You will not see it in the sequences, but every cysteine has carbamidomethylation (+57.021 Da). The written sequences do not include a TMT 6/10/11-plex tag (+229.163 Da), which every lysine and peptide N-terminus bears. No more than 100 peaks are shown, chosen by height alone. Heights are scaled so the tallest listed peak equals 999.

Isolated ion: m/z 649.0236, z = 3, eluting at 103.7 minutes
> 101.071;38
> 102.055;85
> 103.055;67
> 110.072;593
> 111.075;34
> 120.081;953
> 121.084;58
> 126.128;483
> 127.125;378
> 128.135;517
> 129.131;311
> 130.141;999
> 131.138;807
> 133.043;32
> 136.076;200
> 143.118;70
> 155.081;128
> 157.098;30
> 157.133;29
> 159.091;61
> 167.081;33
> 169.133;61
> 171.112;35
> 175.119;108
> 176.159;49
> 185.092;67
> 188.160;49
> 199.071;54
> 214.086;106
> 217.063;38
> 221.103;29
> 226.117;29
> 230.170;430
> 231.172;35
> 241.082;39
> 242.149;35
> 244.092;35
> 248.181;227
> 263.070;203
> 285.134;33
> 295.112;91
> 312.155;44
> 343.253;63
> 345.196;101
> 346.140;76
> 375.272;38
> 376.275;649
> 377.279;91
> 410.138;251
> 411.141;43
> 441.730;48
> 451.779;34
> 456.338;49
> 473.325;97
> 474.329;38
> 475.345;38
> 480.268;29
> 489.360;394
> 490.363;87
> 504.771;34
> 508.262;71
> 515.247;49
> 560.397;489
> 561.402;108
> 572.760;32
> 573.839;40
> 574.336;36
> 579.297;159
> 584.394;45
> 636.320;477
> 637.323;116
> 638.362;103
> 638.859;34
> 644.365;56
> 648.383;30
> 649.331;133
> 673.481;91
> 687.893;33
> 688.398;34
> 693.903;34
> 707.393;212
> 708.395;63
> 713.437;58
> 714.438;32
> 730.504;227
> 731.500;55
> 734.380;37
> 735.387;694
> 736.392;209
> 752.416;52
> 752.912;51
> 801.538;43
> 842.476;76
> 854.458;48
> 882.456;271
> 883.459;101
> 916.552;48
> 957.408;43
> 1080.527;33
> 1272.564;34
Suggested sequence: DYAGVFM(+15.99)DAGLALK - almost certain, 99%
Precursor error: +2.9 ppm | Bond coverage: 12 of 13 | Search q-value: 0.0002 | Protein's organism: Canis lupus | Neutral mass: 1944.049 Da | Residues whose order the peaks leave open: M7-D8
Fragment matches: 130.141 -> reporter | 120.081 -> imm(F) | 131.138 -> reporter | 735.387 -> b5 | 376.275 -> y1 | 128.135 -> reporter | 560.397 -> y3 | 126.128 -> reporter | 636.320 -> b4 | 230.170 -> intact tag | 489.360 -> y2 | 127.125 -> reporter | 129.131 -> reporter | 882.456 -> b6 | 410.138 -> int. FM(+15.99)D | 730.504 -> y5 | 707.393 -> a5 | 736.392 -> b5 isotope | 263.070 -> int. M(+15.99)D | 136.076 -> imm(Y) | 579.297 -> b3 | 637.323 -> b4 isotope | 561.402 -> y3 isotope | 883.459 -> b6 isotope | 345.196 -> b1 | 295.112 -> int. FM(+15.99) | 377.279 -> y1 isotope | 673.481 -> y4 | 490.363 -> y2 isotope | 508.262 -> b2 | 143.118 -> int. GL-CO | 708.395 -> a5 isotope | 121.084 -> imm(F) isotope | 854.458 -> a6 | 801.538 -> y6 | 411.141 -> int. FM(+15.99)D isotope | 171.112 -> int. GL | 244.092 -> int. DAG | 231.172 -> intact tag isotope | 242.149 -> int. AGL | 157.098 -> int. GV | 480.268 -> a2

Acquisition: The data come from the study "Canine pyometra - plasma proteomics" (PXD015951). The origin of the sample is Canis lupus familiaris. Recorded for this sample: material: blood plasma. Digestion was done with trypsin. The data come from Q Exactive Plus.